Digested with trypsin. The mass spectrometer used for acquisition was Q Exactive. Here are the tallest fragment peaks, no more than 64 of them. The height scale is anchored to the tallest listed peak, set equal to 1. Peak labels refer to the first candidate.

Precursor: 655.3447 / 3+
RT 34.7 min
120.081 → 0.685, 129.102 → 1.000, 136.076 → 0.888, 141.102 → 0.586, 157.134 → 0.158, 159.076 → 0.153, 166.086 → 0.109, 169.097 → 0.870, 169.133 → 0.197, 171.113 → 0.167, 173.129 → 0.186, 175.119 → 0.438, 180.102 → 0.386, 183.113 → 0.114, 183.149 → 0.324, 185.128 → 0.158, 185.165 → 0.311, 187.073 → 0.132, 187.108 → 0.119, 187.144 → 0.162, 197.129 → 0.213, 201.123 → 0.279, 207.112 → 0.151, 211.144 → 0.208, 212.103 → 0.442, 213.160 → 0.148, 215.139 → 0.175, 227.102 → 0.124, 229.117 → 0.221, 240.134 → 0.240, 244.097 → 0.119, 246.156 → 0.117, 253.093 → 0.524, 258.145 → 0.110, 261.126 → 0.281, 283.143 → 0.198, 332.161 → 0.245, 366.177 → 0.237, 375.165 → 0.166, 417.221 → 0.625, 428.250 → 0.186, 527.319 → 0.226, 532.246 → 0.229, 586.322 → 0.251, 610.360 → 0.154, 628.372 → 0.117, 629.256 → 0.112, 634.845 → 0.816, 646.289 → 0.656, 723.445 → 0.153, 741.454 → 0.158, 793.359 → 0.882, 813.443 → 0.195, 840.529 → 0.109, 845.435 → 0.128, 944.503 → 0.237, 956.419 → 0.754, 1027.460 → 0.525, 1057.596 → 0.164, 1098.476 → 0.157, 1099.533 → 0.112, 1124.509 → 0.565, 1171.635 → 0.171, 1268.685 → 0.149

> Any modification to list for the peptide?
Negative.

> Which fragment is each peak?
y1	175.119
y3	417.221
y4	532.246
y5	646.289
y6	793.359
y7	956.419
y8	1027.460
y9	1124.509
b2	229.117
b4	428.250
b5	527.319
b7	741.454
b8	840.529
y5-NH3	629.256
b7-H2O	723.445
a2	201.123
int(PA-CO)	141.102
int(PA)	169.097
int(VP-CO)	169.133
int(AV)	171.113
int(VI-CO)	185.165
int(IT-CO)	187.144
int(VP)	197.129
int(VI)	213.160
int(IT)	215.139
int(EK-H2O)	240.134
int(EK)	258.145
int(PAY)	332.161
imm F	120.081
imm Y	136.076

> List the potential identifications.
VEKAVITVPAYFNDNQR - very strong

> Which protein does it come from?
non-chaperonin molecular chaperone ATPase (AA0117_g8627, A0A177DPM7, Alternaria alternata), residues 142 to 158 (not unique: other genes encoding it, 3).

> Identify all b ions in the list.
b2, b4, b5, b7 and b8.

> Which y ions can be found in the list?
y1, y3, y4, y5, y6, y7, y8 and y9.

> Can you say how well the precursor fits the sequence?
Theoretical m/z = 655.3461, thus error = -2.1 ppm.